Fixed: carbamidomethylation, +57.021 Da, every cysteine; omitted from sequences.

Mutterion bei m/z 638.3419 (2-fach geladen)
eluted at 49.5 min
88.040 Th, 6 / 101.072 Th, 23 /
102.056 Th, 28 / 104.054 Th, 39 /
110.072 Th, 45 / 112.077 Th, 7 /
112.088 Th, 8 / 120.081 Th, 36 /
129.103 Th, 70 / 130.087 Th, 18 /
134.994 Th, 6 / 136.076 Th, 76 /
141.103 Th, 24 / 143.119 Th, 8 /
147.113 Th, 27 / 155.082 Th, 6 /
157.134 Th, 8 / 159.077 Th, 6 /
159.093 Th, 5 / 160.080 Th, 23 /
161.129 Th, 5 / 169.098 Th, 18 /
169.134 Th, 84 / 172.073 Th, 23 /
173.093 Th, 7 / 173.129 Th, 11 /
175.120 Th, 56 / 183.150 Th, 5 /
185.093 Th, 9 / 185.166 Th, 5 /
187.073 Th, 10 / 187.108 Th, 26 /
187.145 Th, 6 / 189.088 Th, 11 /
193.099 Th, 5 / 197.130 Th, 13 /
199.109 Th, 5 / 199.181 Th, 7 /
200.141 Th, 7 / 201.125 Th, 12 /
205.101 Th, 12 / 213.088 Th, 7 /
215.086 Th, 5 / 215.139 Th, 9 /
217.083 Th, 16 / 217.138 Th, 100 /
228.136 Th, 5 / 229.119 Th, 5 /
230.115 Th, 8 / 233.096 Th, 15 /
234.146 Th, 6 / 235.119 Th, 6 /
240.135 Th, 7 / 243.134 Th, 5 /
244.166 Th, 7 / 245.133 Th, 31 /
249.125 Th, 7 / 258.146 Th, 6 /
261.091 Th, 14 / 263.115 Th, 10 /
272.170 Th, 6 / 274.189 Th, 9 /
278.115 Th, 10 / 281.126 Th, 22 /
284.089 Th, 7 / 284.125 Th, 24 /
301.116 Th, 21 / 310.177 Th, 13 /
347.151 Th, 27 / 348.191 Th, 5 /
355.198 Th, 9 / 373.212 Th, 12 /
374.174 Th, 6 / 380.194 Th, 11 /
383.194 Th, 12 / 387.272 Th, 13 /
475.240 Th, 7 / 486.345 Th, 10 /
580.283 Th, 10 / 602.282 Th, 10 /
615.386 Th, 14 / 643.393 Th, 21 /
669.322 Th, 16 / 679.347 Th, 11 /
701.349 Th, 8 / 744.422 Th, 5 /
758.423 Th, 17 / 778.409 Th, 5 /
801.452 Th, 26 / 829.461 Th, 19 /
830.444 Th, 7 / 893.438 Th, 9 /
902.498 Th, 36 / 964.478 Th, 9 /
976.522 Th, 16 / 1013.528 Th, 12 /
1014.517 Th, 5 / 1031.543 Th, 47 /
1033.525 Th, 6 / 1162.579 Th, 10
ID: IMETGEEVIVR - 90%
Explained intensity: 28%; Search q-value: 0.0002; Source protein: Histidine--tRNA ligase (hisS, Q1PXT4); Location: 414-424; Protein's organism: Kuenenia stuttgartiensis; Observed mass: 1274.669 Da
Interpreted peaks: 217.14 -> a2; 175.12 -> y1; 1031.54 -> y9; 104.05 -> M immonium; 902.50 -> y8; 245.13 -> b2; 102.06 -> E immonium; 801.45 -> y7; 615.39 -> y5; 387.27 -> y3; 1013.53 -> y9-H2O; 486.35 -> y4; 1162.58 -> y10; 274.19 -> y2; 112.09 -> R-NH3 immonium; 374.17 -> b3; 1014.52 -> y9-NH3; 744.42 -> y6
Probably co-isolated: DVPADVVTMNSK (2+, m/z 638.32): 147.11 -> y1; 234.15 -> y2; 348.19 -> y3; 383.19 -> b4; 580.28 -> y5; 679.35 -> y6; 893.44 -> y8; 964.48 -> y9

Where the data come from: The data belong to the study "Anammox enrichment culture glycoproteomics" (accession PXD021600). The study's record names Candidatus Kuenenia stuttgartensis and Candidatus Brocadia sapporoensis. The study characterises the surface-layer protein glycosylation of anammox bacteria, mainly Ca. Kuenenia stuttgartiensis, using a new untargeted glycoproteomics approach that bins glycan masses from high-resolution shotgun proteomics data. Enrichment culture biomass and a gel-isolated putative surface-layer protein of Ca. Brocadia sapporoensis were analysed. The sample: material: enrichment culture biomass. The proteins underwent trypsin digestion. Instrument = Q Exactive; fragmentation = HCD.